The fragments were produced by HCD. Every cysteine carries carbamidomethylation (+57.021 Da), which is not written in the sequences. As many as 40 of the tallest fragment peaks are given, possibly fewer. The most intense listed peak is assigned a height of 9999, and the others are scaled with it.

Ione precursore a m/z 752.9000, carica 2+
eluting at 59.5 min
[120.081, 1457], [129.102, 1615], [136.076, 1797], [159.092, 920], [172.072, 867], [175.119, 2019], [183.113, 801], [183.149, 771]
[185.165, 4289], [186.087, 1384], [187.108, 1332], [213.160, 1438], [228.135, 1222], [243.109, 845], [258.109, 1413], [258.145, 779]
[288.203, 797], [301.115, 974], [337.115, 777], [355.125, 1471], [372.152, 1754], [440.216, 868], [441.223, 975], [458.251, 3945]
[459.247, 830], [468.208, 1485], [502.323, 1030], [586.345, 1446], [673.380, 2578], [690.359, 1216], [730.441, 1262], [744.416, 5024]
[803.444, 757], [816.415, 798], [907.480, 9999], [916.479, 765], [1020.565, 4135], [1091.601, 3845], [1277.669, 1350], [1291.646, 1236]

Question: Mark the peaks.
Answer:
175.119 → y1 +R
458.251 → y3 +PW
586.345 → y4 +K
673.380 → y5 +S
744.416 → y6 +A
907.480 → y7 +Y
1020.565 → y8 +I
1091.601 → y9 +A
1277.669 → y11 +GE
228.135 → b2 +IN
441.223 → y3-NH3
468.208 → b5-NH3
172.072 → internal NG
258.109 → internal GEA
301.115 → internal NGE
372.152 → internal NGEA
136.076 → imm Y
159.092 → imm W

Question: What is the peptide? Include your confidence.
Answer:
* INGEAIYASKPWR [near certain, 99%]

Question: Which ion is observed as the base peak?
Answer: That peak, m/z 907.480, is y7: the last 7 residues (YASKPWR), charge 1+.

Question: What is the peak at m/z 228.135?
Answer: The peak at m/z 228.135 is assigned to b2, which represents the first 2 residues (IN), charge 1+.